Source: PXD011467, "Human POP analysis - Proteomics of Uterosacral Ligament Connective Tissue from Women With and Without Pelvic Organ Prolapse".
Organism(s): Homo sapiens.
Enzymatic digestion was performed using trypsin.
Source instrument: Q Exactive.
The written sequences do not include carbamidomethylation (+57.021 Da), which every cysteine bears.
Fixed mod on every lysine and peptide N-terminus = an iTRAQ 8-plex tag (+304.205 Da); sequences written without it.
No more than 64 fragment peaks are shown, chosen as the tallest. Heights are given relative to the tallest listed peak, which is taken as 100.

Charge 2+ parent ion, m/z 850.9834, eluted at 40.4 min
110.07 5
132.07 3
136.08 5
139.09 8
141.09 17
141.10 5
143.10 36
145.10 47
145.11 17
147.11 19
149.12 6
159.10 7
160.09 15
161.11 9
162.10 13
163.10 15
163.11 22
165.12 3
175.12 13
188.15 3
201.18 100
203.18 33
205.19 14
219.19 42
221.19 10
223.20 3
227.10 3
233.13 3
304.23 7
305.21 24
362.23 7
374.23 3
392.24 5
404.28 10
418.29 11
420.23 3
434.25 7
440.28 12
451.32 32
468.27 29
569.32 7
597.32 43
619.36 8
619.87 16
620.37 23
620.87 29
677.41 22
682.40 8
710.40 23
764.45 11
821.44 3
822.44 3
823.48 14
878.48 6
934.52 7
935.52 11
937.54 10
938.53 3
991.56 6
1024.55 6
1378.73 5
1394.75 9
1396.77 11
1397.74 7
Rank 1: YEILNSPEK (99%)
Modifications: only the fixed ones
Calculated monoisotopic mass: 1699.9606 Da
Bond coverage: 7 of 8
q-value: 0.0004
Specificity: one end was not made by the enzyme
Residues the ladder does not order: P7-E8
Ions assigned: Imm-Y at 136.08 | tag ion at 305.21 | a1 at 440.28 | y1 at 451.32 | b1 at 468.27 | a2 at 569.32 | b2 at 597.32 | y3 at 677.41 | a3 at 682.40 | b3 at 710.40 | y4 at 764.45 | b4 at 823.48 | y5 at 878.48 | b5 at 937.54 | y6 at 991.56 | b6 at 1024.55